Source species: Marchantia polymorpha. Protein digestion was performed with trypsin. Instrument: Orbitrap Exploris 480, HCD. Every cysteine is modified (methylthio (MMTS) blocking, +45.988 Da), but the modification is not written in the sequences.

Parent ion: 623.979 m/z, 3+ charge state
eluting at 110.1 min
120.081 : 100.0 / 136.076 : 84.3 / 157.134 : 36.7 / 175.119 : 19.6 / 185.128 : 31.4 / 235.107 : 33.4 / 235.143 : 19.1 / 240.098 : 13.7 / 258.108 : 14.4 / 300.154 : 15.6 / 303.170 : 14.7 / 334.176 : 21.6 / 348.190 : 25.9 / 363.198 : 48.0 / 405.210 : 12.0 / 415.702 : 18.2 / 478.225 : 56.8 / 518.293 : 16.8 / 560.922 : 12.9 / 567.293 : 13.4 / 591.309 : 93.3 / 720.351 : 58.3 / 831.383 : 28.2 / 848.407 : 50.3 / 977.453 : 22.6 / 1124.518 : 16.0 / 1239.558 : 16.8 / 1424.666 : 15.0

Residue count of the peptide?
Residues: 16.

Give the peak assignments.
ion	m/z
y1 +R	175.119
y3 +TS	363.198
y4 +D	478.225
y5 +L	591.309
y6 +E	720.351
y7 +Q	848.407
y8 +E	977.453
y9 +F	1124.518
b2 +LA	185.128
b3 +Y	348.190
b5 +VA	518.293
y7-NH3	831.383
y7-H2O++	415.702
a2	157.134
internal AY	235.107
internal EQ-H2O	240.098
internal EQ	258.108
internal ALD	300.154
internal AYV	334.176
internal AYVA	405.210
F immonium	120.081
Y immonium	136.076

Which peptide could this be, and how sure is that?
LAYVALDFEQELDTSR - firm, 99%

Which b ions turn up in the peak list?
b2, b3 and b5.

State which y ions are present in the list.
y1, y3, y4, y5, y6, y7, y8 and y9.